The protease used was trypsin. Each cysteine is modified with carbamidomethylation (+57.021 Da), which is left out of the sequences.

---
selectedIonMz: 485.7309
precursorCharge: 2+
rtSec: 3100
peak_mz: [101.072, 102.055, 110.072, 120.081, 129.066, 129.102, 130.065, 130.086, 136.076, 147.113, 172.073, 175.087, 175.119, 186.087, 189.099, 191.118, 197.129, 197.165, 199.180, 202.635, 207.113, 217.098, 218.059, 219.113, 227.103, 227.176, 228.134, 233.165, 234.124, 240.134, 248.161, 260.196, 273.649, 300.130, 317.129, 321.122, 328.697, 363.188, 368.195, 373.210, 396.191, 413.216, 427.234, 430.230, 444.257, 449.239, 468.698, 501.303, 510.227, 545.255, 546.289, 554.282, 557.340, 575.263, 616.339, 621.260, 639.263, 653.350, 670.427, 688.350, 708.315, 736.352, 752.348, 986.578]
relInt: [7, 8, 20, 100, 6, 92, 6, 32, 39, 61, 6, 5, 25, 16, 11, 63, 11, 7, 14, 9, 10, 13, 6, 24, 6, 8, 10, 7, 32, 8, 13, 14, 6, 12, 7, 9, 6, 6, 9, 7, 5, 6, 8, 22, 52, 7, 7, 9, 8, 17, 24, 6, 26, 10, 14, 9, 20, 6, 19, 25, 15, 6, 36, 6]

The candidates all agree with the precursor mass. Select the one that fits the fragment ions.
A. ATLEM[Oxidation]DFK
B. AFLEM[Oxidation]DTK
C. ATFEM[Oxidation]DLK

Answer B: AFLEM[Oxidation]DTK. Matched b and y ions: 1 for A, 7 for B and 2 for C.

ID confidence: very strong, 99%
Labelled peaks: 120.081 is Imm-F, 129.102 is y1-H2O, 191.118 is a2, 147.113 is y1, 752.348 is y6, 130.086 is y1-NH3, 688.350 is y6-CH4SO, 219.113 is b2, 639.263 is y5, 248.161 is y2, 575.263 is y5-CH4SO, 621.260 is y5-H2O, 510.227 is y4, 102.055 is Imm-E, 363.188 is y3
Probably co-isolated: GGGQIIPTAR/2 at m/z 485.28, with 172.073 is b3, 175.119 is y1, 300.130 is b4, 413.216 is b5, 444.257 is y4, 557.340 is y5, 670.427 is y6